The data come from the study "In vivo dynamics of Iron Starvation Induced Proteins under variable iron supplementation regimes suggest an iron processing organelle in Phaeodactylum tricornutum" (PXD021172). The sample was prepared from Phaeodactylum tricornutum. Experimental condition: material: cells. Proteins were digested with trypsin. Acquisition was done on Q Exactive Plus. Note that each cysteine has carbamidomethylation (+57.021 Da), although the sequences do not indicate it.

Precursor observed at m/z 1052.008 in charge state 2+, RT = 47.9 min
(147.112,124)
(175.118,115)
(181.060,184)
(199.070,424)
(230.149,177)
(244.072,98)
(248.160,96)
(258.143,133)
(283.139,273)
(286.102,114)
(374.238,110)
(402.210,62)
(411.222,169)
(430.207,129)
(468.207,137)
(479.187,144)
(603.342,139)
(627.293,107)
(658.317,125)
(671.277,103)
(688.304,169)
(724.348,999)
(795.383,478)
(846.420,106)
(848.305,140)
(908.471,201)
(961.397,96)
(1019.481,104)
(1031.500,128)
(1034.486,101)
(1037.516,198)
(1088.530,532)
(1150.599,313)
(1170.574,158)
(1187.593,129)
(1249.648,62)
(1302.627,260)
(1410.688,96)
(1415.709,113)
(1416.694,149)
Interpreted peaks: no assignments
Candidates, best first: unidentified
Precursor neutral mass: 2102.001 Da